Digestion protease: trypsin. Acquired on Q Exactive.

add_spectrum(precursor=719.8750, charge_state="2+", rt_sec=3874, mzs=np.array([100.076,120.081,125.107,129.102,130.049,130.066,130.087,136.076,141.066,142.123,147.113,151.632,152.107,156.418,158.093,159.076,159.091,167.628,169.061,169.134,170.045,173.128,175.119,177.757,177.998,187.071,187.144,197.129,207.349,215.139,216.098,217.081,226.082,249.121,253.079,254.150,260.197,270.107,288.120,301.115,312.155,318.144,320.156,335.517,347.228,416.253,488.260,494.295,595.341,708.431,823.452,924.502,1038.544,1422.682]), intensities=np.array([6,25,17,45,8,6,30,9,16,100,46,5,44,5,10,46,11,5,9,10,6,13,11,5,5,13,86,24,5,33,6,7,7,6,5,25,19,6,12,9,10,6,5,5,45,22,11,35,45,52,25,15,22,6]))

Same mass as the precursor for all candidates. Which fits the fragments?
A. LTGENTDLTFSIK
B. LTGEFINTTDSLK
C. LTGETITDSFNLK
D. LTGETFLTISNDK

A, namely LTGENTDLTFSIK.

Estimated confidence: high
Ion assignments: 187.144 (a2), 708.431 (y6), 159.076 (internal TG), 147.113 (y1), 129.102 (y1-H2O), 347.228 (y3), 595.341 (y5), 494.295 (y4), 215.139 (b2), 130.087 (y1-NH3), 120.081 (F immonium), 254.150 (b3-H2O), 823.452 (y7), 197.129 (b2-H2O), 1038.544 (y9), 260.197 (y2), 141.066 (internal TG-H2O), 924.502 (y8), 187.071 (internal GE), 288.120 (internal TGE), 301.115 (internal GEN), 169.061 (internal GE-H2O), 217.081 (internal TD), 249.121 (internal TF), 216.098 (internal NT), 270.107 (internal TGE-H2O)